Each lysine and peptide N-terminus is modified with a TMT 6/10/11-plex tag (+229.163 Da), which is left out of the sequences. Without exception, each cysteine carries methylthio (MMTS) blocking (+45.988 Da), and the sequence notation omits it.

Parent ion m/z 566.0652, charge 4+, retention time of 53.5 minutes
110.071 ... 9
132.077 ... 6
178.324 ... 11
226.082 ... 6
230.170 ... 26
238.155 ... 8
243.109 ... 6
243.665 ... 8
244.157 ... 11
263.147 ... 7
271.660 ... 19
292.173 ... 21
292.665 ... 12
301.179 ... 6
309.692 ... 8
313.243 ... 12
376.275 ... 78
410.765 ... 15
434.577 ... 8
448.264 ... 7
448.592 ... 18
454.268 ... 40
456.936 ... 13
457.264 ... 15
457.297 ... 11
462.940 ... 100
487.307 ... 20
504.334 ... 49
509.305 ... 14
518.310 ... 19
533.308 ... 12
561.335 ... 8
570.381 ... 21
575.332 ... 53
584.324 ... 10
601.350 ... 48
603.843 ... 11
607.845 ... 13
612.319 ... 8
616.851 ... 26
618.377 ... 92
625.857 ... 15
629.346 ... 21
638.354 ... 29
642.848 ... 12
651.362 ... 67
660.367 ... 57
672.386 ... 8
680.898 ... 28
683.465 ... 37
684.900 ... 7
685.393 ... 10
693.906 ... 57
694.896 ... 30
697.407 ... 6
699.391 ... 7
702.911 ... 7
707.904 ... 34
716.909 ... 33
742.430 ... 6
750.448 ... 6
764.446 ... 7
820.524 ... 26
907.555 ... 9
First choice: VQLLHSQNTS[+79.9663]LINQK
Confidence: 65%
Lower-ranked matches: VQLLHSQNT[+79.9663]SLINQK (prob. 30%)
Ions assigned, assuming the first: 110.07 = immonium H | 230.17 = whole tag | 243.11 = int QN | 244.16 = y(2)-NH3++ | 301.18 = y(3)-NH3++ | 309.69 = y(3)++ | 376.28 = y(1) | 410.77 = b(5)++ | 457.30 = b(2) | 487.31 = y(2)-NH3 | 504.33 = y(2) | 509.31 = b(7)-H2O++ | 518.31 = b(7)++ | 570.38 = b(3) | 575.33 = b(8)++ | 601.35 = y(3)-NH3 | 616.85 = b(9)-H2O++ | 618.38 = y(3) | 625.86 = b(9)++ | 660.37 = b(10)-H3PO4++ | 683.47 = b(4) | 716.91 = b(11)-H3PO4++ | 820.52 = b(5) | 907.56 = b(6)

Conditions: Source organism: Mus musculus. enzyme=trypsin. Acquisition was done on Orbitrap Fusion Lumos.